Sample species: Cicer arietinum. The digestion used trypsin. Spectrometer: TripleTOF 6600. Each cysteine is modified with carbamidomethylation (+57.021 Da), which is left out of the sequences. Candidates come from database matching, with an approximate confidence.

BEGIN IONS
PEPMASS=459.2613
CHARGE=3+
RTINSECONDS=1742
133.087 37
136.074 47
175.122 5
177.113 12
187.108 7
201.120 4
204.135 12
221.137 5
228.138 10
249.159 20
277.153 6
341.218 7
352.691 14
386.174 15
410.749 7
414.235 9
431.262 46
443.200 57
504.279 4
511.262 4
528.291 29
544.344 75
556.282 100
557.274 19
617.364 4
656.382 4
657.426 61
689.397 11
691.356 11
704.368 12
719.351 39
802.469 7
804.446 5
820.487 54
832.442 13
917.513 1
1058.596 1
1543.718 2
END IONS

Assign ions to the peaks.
[(204.14, "y2 +GK"), (431.26, "y4 +NL"), (544.34, "y5 +I"), (657.43, "y6 +I"), (820.49, "y7 +Y"), (410.75, "y7++"), (386.17, "b3 +RND"), (443.20, "b4 +G"), (556.28, "b5 +I"), (719.35, "b6 +Y"), (832.44, "b7 +I"), (187.11, "y2-NH3"), (414.24, "y4-NH3"), (528.29, "a5"), (249.16, "internal IY-CO"), (277.15, "internal IY"), (341.22, "internal IIN"), (504.28, "internal YIIN"), (136.07, "imm(Y)")]

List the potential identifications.
- RNDGIYIINLGK - 99%

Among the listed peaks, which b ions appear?
b3, b4, b5, b6 and b7.

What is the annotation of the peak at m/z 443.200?
m/z 443.200 represents b4, namely the first 4 residues (RNDG), charge 1+.